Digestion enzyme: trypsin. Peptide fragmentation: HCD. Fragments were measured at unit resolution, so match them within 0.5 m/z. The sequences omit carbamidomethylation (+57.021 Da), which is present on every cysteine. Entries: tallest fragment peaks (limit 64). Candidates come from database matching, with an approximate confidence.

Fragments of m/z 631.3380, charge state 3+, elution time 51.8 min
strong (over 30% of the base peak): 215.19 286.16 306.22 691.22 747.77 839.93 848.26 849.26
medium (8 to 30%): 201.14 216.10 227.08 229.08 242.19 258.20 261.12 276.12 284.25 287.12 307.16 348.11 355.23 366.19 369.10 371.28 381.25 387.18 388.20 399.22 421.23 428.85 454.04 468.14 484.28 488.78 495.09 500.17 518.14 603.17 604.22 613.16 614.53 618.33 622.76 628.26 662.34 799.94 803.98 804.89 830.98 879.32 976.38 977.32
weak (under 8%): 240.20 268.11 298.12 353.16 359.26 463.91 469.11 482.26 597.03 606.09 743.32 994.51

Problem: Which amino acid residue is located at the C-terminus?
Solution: Arginine [R].

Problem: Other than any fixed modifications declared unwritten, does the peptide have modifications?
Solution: Negative.

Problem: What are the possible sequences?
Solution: TIALLGLSFKPNTDDMR (prob. 99%)

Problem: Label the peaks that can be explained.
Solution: y2 = 306.22, y3 = 421.23, y7 = 848.26, y8 = 976.38, y8++ = 488.78, y10++ = 606.09, y11++ = 662.34, y12++ = 691.22, y13++ = 747.77, y14++ = 803.98, y15++ = 839.93, b2 = 215.19, b3 = 286.16, b4 = 399.22, b12++ = 628.26, y4-H2O = 518.14, b3-H2O = 268.11, b4-H2O = 381.25, a3 = 258.20, y7 M+1 = 849.26, y8 M+1 = 977.32

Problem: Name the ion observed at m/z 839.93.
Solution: The m/z 839.93 peak is y15++, meaning the last 15 residues (ALLGLSFKPNTDDMR), charge 2+.

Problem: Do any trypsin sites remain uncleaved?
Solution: Zero missed sites.